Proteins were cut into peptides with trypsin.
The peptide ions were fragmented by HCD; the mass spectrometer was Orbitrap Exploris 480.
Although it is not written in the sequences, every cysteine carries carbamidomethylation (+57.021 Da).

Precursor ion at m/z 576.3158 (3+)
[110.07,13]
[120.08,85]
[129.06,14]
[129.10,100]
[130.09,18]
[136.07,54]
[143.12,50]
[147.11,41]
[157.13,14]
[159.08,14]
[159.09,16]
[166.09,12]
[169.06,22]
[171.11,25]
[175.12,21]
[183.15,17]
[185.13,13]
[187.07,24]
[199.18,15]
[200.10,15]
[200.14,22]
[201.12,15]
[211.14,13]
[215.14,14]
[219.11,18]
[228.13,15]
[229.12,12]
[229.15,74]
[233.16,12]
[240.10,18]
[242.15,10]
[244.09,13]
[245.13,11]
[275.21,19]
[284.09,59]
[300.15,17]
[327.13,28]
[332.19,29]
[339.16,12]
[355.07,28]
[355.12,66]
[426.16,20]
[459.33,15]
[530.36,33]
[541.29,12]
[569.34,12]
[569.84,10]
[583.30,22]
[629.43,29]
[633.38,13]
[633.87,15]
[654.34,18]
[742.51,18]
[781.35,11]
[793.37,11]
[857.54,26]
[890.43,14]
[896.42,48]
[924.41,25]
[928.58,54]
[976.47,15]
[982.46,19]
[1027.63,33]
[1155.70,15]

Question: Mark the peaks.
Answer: 129.10 y1-H2O, 130.09 y1-NH3, 147.11 y1, 159.08 a2, 169.06 b2-H2O, 187.07 b2, 242.15 int(VAA), 244.09 int(GDA), 275.21 y2, 284.09 b3-H2O, 300.15 int(ADL), 355.12 b4-H2O, 426.16 b5-H2O, 459.33 y4, 530.36 y5, 569.34 y11-H2O++, 569.84 y11-NH3++, 629.43 y6, 633.38 y12-H2O++, 633.87 y12-NH3++, 742.51 y7, 781.35 b8-H2O, 857.54 y8, 928.58 y9, 1027.63 y10, 1155.70 y11

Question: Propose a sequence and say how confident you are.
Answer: EGDAAQQVADLVAALKK [very strong]

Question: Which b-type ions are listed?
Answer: b2.

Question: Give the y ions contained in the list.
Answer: y1, y2, y4, y5, y6, y7, y8, y9, y10 and y11.